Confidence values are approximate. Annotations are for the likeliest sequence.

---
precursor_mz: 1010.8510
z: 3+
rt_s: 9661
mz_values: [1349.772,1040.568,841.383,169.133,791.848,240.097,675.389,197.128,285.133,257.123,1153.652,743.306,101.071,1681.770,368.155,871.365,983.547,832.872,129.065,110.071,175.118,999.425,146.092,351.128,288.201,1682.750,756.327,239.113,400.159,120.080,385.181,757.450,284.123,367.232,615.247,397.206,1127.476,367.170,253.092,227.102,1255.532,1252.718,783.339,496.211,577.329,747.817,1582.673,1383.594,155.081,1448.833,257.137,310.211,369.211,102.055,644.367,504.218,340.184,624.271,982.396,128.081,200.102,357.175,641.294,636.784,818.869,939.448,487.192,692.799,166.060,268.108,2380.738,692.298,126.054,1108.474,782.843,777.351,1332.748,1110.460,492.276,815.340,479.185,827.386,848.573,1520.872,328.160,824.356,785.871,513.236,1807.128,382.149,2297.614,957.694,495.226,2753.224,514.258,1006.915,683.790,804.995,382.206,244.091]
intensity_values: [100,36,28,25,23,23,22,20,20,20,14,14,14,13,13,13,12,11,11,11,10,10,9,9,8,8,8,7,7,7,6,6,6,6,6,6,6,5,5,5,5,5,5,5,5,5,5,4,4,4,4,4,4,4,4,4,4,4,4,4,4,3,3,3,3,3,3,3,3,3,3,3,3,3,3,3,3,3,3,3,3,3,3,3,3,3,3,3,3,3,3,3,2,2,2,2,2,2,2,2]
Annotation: 101.071: Imm-Q | 102.055: Imm-E | 110.071: Imm-H | 120.080: Imm-F | 155.081: internal GP | 169.133: internal VP-CO | 175.118: y1 | 197.128: internal VP | 200.102: internal QA | 227.102: internal PE | 244.091: internal NE | 253.092: internal HD | 257.123: internal QQ | 257.137: a2 | 284.123: internal GPE | 285.133: b2 | 288.201: y2 | 310.211: internal PVI | 328.160: internal QQA | 340.184: internal PEL | 357.175: internal INE | 367.232: internal AVPV | 382.149: b3-H2O | 385.181: internal QQQ | 397.206: internal IGPE | 400.159: b3 | 487.192: b4 | 492.276: y8++ | 513.236: internal QQQQ | 514.258: y4-NH3 | 577.329: y10++ | 615.247: b5 | 644.367: y5 | 675.389: y12++ | 683.790: b11-NH3++ | 692.298: b11++ | 692.799: b11++ 13C | 743.306: b6 | 747.817: b12-NH3++ | 756.327: b12++ | 757.450: y6 | 782.843: b13-H2O++ | 783.339: b13-NH3++ | 791.848: b13++ | 832.872: b14-NH3++ | 841.383: b14++ | 871.365: b7 | 939.448: b16++ | 982.396: b8-NH3 | 983.547: y8 | 999.425: b8 | 1040.568: y9 | 1110.460: b9-NH3 | 1127.476: b9 | 1153.652: y10 | 1252.718: y11 | 1255.532: b10 | 1332.748: y12-NH3 | 1349.772: y12 | 1383.594: b11 | 1448.833: y13 | 1681.770: b14
Likeliest peptide: FHDSQQQQQQQQAVPVIGPELINELR
ID confidence: near certain, 99%
PTMs: none
Monoisotopic mass: 3029.5319 Da
Mass error: -0.2 ppm
Order not shown by the fragments: F1-H2, P19-E20, I22-E24

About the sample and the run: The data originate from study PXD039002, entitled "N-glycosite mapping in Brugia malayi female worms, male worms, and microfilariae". Organism(s): Brugia malayi. Recorded for this sample: material: whole worms; time: adult male; treatment: PNGase F deglycosylation in 18O water; extract: total tryptic peptides (no enrichment). The proteins were cleaved with trypsin. Acquired on Q Exactive.